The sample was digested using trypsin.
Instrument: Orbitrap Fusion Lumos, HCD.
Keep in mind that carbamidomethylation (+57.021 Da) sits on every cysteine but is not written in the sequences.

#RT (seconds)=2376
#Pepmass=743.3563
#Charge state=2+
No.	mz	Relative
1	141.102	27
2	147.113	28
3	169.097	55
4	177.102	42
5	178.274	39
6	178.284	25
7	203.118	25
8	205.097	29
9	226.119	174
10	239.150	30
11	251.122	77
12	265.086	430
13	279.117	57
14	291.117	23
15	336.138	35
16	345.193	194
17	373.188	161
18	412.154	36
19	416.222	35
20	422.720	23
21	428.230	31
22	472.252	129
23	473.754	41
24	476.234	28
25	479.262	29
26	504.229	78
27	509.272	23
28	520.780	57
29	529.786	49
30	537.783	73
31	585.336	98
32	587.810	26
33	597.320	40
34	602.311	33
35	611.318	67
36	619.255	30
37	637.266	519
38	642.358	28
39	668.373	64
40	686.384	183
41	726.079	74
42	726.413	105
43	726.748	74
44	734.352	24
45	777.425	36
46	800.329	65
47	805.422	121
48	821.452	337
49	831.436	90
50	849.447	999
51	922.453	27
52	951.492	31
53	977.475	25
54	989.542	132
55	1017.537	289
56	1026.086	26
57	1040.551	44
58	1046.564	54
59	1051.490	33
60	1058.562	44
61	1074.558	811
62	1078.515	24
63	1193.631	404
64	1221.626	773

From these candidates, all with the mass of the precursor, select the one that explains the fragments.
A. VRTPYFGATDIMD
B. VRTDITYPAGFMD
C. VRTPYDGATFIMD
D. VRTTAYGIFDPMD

B, which is VRTDITYPAGFMD. b and y ions with a match: 3 for A, 15 for B, 3 for C and 3 for D.

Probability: 0.99
Assigned peaks: 141.10: int. PA-CO | 169.10: int. PA | 177.10: int. GF-CO | 205.10: int. GF | 226.12: int. PAG | 239.15: b2-NH3 | 251.12: int. FM-CO | 265.09: y2 | 279.12: int. FM | 336.14: int. GFM | 373.19: int. PAGF | 412.15: y3 | 416.22: b7-H2O²⁺ | 472.25: b4 | 473.75: b8²⁺ | 504.23: int. PAGFM | 509.27: b9²⁺ | 537.78: b10²⁺ | 585.34: b5 | 602.31: b11-H2O²⁺ | 611.32: b11²⁺ | 619.26: y6-H2O | 637.27: y6 | 668.37: b6-H2O | 686.38: b6 | 734.35: precursor-H2O²⁺ | 800.33: y7 | 821.45: a7 | 831.44: b7-H2O | 849.45: b7 | 989.54: a9 | 1017.54: b9 | 1046.56: a10 | 1074.56: b10 | 1193.63: a11 | 1221.63: b11